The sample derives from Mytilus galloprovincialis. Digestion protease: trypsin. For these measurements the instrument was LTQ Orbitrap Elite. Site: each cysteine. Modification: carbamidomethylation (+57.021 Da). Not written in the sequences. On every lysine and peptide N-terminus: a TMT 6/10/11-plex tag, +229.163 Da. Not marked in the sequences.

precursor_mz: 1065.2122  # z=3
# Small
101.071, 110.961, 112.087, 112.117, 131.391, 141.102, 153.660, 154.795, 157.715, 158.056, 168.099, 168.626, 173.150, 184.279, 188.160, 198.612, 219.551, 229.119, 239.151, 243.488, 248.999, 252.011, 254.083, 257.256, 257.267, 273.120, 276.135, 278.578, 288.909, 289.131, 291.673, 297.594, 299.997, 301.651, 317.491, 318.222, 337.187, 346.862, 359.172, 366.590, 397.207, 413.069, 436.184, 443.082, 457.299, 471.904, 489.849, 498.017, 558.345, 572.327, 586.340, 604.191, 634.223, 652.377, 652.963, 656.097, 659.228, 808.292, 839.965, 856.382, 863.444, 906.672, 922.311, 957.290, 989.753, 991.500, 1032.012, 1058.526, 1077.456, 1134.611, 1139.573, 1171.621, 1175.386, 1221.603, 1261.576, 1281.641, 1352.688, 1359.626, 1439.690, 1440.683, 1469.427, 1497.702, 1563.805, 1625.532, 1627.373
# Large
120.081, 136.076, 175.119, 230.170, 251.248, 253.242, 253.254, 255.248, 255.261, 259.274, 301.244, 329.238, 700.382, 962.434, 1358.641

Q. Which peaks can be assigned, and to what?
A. 101.071 Q immonium | 112.087 R-NH3 immonium | 120.081 F immonium | 136.076 Y immonium | 175.119 y(1)+ | 230.170 whole tag | 273.120 y(2)-NH3+ | 276.135 internal FGA | 301.244 a(1)+ | 329.238 b(1)+ | 397.207 internal PALD | 436.184 y(3)-NH3+ | 457.299 b(2)+ | 558.345 a(3)+ | 586.340 b(3)+ | 700.382 b(4)+ | 863.444 b(5)+ | 962.434 y(8)+ | 991.500 b(6)+ | 1077.456 y(9)+ | 1221.603 b(8)-H2O+ | 1261.576 y(11)+ | 1352.688 b(9)+ | 1358.641 y(12)+ | 1497.702 y(13)-NH3+ | 1563.805 b(11)-NH3+

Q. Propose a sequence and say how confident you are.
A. VQENYQFTLLDVRPALDSFGAFYDR
Reliability: almost certain, 99%
Runners-up: n/a